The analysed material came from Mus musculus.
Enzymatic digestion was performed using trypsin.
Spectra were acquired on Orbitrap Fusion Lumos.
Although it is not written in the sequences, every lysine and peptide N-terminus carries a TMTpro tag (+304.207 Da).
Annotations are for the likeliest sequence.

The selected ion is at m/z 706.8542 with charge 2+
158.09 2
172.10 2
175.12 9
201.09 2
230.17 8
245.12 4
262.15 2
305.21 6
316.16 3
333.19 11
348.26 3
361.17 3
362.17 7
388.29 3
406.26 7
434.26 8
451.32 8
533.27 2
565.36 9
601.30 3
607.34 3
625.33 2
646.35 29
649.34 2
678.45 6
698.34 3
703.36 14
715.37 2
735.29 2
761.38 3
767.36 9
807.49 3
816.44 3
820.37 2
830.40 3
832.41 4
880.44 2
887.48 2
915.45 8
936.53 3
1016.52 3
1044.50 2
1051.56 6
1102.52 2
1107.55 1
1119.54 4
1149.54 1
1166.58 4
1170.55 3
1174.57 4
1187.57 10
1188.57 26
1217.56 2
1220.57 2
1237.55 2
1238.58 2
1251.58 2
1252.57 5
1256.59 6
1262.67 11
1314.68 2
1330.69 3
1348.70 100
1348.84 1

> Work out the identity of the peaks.
158.09 y1-NH3; 175.12 y1; 245.12 y2-NH3; 262.15 y2; 305.21 whole tag; 316.16 y3-NH3; 333.19 y3; 406.26 a1; 434.26 b1; 533.27 y5; 646.35 y6; 698.34 p-NH3 2+; 703.36 b4-CH4SO; 761.38 y7; 767.36 b4; 816.44 b5-CH4SO; 832.41 y8; 880.44 b5; 887.48 b6-CH4SO; 915.45 y9-CH4SO; 1016.52 b7-CH4SO; 1220.57 b9-H2O; 1238.58 b9

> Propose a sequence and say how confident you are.
EM[+15.9949]ADIAEASR
Certainty: confident, 99%

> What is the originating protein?
Cingulin-like protein 1 (Cgnl1, Q6AW69), residues 952 to 961.

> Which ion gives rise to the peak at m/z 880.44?
The annotation at m/z 880.44 is b5, which stands for the first 5 residues (EMADI), charge 1+.

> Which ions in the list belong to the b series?
b1, b4, b5 and b9.